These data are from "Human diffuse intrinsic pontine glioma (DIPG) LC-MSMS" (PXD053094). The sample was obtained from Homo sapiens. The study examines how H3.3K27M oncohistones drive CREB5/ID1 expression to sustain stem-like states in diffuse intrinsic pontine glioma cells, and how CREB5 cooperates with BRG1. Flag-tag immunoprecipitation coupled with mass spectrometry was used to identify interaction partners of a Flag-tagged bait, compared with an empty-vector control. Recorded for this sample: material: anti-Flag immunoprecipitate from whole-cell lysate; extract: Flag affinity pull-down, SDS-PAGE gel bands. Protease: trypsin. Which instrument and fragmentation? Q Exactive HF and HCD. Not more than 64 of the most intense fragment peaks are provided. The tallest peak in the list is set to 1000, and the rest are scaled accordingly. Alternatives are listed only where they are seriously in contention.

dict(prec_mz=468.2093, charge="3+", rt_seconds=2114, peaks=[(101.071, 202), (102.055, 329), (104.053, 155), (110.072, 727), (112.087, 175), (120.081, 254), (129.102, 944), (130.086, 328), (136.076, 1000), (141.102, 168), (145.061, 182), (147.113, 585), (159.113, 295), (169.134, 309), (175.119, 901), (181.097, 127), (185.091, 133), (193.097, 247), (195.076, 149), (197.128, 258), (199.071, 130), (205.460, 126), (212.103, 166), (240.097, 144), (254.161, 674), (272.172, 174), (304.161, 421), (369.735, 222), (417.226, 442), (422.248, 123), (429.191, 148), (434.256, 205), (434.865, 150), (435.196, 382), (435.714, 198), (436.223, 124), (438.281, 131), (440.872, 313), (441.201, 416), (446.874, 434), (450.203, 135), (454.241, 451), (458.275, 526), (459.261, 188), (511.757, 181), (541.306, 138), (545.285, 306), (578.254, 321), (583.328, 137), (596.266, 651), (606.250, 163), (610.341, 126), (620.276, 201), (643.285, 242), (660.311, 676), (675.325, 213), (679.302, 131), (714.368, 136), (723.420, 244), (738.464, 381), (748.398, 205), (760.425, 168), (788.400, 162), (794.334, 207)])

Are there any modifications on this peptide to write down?
Affirmative: oxidation on M6.

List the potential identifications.
RPYQDM(+15.99)EYER
Match probability: 0.99

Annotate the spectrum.
101.071 -> immonium Q, 102.055 -> immonium E, 104.053 -> immonium M, 112.087 -> immonium R-NH3, 136.076 -> immonium Y, 175.119 -> y1, 254.161 -> b2, 304.161 -> y2, 417.226 -> b3, 446.874 -> prec-CH4SO^3, 450.203 -> y3-NH3, 545.285 -> b4, 578.254 -> y4-H2O, 596.266 -> y4, 643.285 -> b5-NH3, 660.311 -> b5, 679.302 -> y5-CH4SO, 794.334 -> y6-CH4SO